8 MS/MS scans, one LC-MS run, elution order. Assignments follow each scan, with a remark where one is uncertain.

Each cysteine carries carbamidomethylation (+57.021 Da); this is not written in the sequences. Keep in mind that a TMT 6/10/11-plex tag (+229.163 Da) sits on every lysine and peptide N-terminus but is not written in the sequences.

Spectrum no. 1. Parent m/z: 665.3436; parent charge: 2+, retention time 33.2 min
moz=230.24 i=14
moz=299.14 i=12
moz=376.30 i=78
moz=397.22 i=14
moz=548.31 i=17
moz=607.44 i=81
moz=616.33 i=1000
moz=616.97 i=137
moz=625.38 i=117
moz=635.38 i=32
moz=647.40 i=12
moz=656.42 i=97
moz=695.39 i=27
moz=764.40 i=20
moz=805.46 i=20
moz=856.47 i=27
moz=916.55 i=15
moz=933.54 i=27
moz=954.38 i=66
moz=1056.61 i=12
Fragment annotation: 376.30 [y1 +K], 548.31 [y3 +GD], 635.38 [y4 +S], 805.46 [y6 +GL], 933.54 [y7 +Q], 397.22 [b1 +S(ph)], 695.39 [b4 +QGL], 954.38 [b7 +SGD], 916.55 [y7-NH3], 764.40 [b5-H2O], 856.47 [b7-H3PO4], 616.33 [parent-H3PO4(2+)], 656.42 [parent-H2O(2+)]
Likeliest peptide: S(ph)QGLSGDK (very high, 99%)
Modified residues: phosphorylation on S1

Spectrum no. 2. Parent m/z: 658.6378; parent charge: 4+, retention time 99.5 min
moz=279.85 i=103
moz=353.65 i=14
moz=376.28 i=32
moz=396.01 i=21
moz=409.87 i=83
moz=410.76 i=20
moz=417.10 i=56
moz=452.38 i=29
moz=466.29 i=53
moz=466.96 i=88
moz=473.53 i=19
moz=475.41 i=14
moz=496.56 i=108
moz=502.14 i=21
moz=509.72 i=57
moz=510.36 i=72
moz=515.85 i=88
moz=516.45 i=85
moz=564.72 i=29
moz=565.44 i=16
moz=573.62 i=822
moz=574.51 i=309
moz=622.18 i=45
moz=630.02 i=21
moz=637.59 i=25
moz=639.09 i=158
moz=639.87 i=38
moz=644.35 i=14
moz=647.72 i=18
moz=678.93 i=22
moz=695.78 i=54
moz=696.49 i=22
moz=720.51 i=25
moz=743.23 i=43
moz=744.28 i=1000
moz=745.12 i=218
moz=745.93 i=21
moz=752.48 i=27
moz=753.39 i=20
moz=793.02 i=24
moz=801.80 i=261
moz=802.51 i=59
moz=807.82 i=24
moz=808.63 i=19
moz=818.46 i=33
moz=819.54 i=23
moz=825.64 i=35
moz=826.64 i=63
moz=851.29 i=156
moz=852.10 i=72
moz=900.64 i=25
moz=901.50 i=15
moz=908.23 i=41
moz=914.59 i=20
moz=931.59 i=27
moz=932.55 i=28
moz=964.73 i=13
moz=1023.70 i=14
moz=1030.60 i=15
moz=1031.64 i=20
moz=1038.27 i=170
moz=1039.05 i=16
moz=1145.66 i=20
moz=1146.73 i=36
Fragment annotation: 376.28 [y1 +K], 639.09 [y7(2+)], 744.28 [y9(2+) +PI], 496.56 [y9(3+)], 801.80 [y10(2+) +D], 851.29 [y11(2+) +V], 279.85 [b3(2+) +RGD], 818.46 [b5 +FL], 409.87 [b5(2+)], 931.59 [b6 +I], 466.29 [b6(2+)], 515.85 [b7(2+) +V], 1145.66 [b8 +D], 573.62 [b8(2+)], 900.64 [b14(2+)]
Likeliest peptide: RGDFLIVDPIEEGEKVK (very high, 99%)
Modified residues: only the fixed ones

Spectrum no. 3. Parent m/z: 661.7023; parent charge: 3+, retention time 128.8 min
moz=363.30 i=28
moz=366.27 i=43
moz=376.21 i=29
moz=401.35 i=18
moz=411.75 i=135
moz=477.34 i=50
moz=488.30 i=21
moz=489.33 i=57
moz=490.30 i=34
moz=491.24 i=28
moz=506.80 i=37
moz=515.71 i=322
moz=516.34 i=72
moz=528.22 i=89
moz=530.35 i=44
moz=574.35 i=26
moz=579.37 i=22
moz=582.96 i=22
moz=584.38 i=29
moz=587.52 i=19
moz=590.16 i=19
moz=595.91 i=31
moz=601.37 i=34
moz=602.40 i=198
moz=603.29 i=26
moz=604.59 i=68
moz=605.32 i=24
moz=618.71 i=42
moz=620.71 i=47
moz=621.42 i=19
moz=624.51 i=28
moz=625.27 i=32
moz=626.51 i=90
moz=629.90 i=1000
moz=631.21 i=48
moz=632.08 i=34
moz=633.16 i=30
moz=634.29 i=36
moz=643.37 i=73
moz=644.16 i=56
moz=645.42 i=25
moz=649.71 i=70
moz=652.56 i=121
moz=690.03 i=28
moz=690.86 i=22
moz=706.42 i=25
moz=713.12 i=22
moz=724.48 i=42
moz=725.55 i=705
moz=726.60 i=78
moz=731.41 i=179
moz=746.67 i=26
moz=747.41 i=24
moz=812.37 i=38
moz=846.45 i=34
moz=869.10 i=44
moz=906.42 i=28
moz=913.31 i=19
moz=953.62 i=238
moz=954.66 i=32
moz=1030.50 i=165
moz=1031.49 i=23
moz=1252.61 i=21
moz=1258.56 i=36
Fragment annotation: 634.29 [y5], 731.41 [y6 +P], 366.27 [y6(2+)], 846.45 [y7 +D], 1030.50 [y9 +PS], 515.71 [y9(2+)], 1258.56 [y11 +PM], 629.90 [y11(2+)], 626.51 [b4], 725.55 [b5 +V], 411.75 [b6(2+) +P], 953.62 [b7 +M], 726.60 [b5 M+1], 954.66 [b7 M+1], 1031.49 [y9 M+1]
Likeliest peptide: LVALVPMPSDPPFNTR (high, 90%)
Modified residues: only the fixed ones

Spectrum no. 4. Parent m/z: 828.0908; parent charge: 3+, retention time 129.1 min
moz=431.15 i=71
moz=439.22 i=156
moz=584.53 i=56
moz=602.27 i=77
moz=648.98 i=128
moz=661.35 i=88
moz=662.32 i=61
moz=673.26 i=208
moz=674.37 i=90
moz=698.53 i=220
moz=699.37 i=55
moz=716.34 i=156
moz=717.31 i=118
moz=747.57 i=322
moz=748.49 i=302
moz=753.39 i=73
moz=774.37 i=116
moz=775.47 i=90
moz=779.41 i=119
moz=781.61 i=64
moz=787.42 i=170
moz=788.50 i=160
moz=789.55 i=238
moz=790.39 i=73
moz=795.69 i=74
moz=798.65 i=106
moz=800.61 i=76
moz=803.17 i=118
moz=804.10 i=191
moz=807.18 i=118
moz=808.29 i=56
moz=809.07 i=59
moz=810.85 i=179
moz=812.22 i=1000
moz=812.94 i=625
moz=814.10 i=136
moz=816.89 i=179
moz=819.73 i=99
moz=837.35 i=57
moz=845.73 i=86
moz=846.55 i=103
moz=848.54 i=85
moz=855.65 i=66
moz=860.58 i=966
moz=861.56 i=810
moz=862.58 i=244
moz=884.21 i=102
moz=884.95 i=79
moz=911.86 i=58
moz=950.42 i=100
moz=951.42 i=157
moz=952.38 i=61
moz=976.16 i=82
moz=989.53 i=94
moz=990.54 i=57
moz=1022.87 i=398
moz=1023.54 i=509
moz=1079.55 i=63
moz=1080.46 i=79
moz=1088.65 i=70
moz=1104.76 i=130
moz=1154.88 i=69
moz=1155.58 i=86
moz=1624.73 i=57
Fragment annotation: 439.22 [y3 +YTR], 602.27 [y4 +Y], 716.34 [y5 +N], 787.42 [y6 +A], 950.42 [y7 +Y], 1079.55 [y8 +E], 812.22 [y13(2+)], 747.57 [b5], 860.58 [b6 +I], 848.54 [b13(2+)], 884.21 [b14(2+) +A], 1022.87 [b16(2+) +NY], 1154.88 [b18(2+) +YT]
Likeliest peptide: AIGYLIPLM(ox)DAEYANYYTR (high, 90%)
Modified residues: oxidation on M9

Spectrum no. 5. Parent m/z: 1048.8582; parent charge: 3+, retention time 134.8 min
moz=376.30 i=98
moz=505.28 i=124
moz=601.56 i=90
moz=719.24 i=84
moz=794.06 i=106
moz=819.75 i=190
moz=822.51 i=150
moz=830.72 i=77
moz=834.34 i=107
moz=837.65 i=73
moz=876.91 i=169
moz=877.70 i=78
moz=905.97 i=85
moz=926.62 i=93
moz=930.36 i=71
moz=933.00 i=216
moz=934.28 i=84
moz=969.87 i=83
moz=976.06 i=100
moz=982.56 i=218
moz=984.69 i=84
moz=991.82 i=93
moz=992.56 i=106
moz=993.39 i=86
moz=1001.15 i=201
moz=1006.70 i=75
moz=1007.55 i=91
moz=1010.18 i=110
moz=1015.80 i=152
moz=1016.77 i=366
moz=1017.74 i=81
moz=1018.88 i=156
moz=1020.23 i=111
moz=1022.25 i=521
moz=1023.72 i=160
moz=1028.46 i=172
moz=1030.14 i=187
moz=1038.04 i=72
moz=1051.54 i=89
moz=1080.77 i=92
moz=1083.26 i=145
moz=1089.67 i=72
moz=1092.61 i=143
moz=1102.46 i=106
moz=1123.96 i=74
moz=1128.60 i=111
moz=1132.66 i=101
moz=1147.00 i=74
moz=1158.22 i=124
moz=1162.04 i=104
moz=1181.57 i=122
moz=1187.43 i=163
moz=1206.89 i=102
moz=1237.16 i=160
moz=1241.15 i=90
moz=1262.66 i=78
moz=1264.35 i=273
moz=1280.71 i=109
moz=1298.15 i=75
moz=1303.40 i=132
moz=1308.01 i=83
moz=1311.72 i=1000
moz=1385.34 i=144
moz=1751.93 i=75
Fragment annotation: 376.30 [y1 +K], 505.28 [y2 +E], 719.24 [y4 +TI], 834.34 [y5 +D], 1080.77 [y7 +DM], 1181.57 [y8 +T], 1280.71 [y9 +V], 1162.04 [y20(2+)], 822.51 [b5], 992.56 [b7 +GL], 819.75 [b14(2+)], 1751.93 [b15 +I], 876.91 [b15(2+)], 933.00 [b16(2+) +I], 982.56 [b17(2+) +V], 1264.35 [b22(2+)], 1385.34 [b24(2+) +IE], 1262.66 [y9-H2O], 1147.00 [b20-H2O(2+)], 1311.72 [b23-H2O(2+)]
Likeliest peptide: NFAM(ox)IGLGCGEGGEIIVTDMDTIEK (high, 90%)
Modified residues: oxidation on M4

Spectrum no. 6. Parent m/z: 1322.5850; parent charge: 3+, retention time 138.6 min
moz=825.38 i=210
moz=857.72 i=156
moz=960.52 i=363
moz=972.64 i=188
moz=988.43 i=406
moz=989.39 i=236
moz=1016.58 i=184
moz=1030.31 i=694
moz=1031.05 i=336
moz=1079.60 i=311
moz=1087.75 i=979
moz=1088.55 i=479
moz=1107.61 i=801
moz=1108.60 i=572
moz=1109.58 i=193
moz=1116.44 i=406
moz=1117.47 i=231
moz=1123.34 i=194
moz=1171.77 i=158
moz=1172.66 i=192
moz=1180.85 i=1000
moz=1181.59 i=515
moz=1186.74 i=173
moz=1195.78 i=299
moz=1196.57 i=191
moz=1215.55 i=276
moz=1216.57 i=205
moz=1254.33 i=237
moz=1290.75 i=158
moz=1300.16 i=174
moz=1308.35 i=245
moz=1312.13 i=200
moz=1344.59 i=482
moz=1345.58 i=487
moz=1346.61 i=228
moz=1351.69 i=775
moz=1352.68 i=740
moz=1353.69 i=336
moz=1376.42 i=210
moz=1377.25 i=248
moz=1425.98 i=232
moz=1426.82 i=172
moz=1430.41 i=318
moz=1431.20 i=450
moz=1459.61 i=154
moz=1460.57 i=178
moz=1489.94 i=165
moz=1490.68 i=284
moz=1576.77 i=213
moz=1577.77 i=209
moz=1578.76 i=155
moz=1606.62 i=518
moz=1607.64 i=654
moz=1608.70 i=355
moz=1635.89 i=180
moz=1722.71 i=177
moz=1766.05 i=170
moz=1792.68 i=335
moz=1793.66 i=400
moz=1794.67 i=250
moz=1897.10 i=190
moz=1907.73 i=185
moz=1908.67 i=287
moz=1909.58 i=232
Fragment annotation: 825.38 [y6], 988.43 [y7 +Y], 1116.44 [y8 +Q], 1215.55 [y9 +V], 1344.59 [y10 +E], 1459.61 [y11 +D], 1606.62 [y12 +F], 1792.68 [y14 +AD], 1907.73 [y15 +D], 1195.78 [y19(2+)], 1308.35 [y21(2+) +PQ], 1430.41 [y23(2+) +PF], 960.52 [b6], 1107.61 [b7 +F], 1351.69 [b9 +PF], 1576.77 [b11 +PQ], 857.72 [b12(2+) +H], 972.64 [b14(2+) +TE], 1030.31 [b15(2+) +D], 1087.75 [b16(2+) +D], 1123.34 [b17(2+) +A], 1180.85 [b18(2+) +D], 1254.33 [b19(2+) +F], 1376.42 [b21(2+) +DE], 1425.98 [b22(2+) +V], 1489.94 [b23(2+) +Q], 1171.77 [b18-H2O(2+)], 989.39 [y7 M+1], 1108.60 [b7 M+1], 1117.47 [y8 M+1], 1216.57 [y9 M+1], 1345.58 [y10 M+1], 1352.68 [b9 M+1], 1577.77 [b11 M+1], 1793.66 [y14 M+1]
Likeliest peptide: LEITNCFPFPQHTEDDADFDEVQYQMEMMR (very high, 99%)
Modified residues: only the fixed ones

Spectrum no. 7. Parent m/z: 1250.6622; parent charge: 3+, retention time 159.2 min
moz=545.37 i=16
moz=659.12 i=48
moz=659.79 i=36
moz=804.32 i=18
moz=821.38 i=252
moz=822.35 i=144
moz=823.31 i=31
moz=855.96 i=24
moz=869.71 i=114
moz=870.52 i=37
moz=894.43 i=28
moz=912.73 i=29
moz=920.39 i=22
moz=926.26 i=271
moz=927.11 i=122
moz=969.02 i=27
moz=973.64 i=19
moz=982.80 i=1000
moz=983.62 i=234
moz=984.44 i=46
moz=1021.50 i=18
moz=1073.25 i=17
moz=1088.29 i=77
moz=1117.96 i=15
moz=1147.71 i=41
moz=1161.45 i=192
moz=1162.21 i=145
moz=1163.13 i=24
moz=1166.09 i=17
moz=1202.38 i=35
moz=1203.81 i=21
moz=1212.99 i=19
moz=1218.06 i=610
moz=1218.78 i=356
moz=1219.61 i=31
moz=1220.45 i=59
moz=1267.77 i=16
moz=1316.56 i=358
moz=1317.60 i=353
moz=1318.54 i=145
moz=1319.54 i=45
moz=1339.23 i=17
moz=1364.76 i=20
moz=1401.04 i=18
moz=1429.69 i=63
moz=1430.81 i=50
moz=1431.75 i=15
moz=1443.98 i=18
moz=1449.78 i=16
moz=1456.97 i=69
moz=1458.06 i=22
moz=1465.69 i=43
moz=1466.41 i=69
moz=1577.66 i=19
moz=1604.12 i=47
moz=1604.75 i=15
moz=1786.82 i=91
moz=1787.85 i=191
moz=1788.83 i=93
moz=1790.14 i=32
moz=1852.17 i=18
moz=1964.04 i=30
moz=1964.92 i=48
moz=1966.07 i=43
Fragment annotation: 821.38 [y6], 920.39 [y7 +V], 1316.56 [y11], 659.12 [y11(2+)], 1429.69 [y12 +L], 1786.82 [y15 +PLF], 894.43 [y15(2+)], 1449.78 [b9], 869.71 [b11(2+) +CQ], 926.26 [b12(2+) +L], 1964.04 [b13 +L], 982.80 [b13(2+)], 1161.45 [b16(2+) +PLF], 1218.06 [b17(2+) +L], 822.35 [y6 M+1], 1317.60 [y11 M+1], 1430.81 [y12 M+1]
Likeliest peptide: AEDASKFELCQLLPLFLPPTTVPPECYR (high, 90%)
Modified residues: only the fixed ones

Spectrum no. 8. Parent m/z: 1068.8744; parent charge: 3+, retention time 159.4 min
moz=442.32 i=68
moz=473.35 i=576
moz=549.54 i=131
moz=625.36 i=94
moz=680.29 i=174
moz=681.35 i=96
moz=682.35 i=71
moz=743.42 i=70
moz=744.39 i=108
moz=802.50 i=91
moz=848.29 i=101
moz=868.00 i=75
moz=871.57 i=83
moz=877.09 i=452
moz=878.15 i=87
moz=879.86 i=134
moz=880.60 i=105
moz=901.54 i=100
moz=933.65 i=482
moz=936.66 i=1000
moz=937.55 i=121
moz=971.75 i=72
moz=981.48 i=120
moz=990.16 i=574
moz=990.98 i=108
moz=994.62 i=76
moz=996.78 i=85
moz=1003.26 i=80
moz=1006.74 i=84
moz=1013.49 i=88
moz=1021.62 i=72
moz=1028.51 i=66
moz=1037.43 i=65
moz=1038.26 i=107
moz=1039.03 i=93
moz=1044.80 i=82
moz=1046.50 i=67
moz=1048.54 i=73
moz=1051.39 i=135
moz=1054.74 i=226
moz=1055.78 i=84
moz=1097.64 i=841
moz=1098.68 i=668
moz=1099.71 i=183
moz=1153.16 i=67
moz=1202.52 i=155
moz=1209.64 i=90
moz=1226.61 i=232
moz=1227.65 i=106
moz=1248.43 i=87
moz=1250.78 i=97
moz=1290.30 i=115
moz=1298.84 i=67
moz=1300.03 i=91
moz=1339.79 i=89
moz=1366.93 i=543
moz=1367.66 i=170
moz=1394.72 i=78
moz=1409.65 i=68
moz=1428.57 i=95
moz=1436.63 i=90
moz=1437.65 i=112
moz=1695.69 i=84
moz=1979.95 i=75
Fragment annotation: 473.35 [y2 +PK], 802.50 [y5 +DDV], 901.54 [y6 +V], 1097.64 [y8 +PV], 549.54 [y8(2+)], 1226.61 [y9 +E], 1339.79 [y10 +L], 1028.51 [y16(2+)], 680.29 [b4], 1037.43 [b7 +PEM], 877.09 [b13(2+)], 933.65 [b14(2+) +L], 990.16 [b15(2+) +L], 1054.74 [b16(2+) +E], 1202.52 [b19(2+) +PVV], 1366.93 [b22(2+) +DDV], 1209.64 [y9-NH3], 868.00 [b13-H2O(2+)], 1250.78 [b20-H2O(2+)], 681.35 [b4 M+1], 1098.68 [y8 M+1], 1227.65 [y9 M+1]
Likeliest peptide: SS(ph)PVPEMLEESQELLEPVVDDVPK (moderate, 70%); or S(ph)SPVPEMLEESQELLEPVVDDVPK (very low, 15%)
Localization is not certain.

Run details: Organism of origin: Homo sapiens. Recorded for this sample: fraction: 5. The proteins were cleaved with trypsin. The instrument in this experiment was Orbitrap Fusion Lumos; ions were fragmented by CID. Fragment m/z values are accurate only to about 0.5.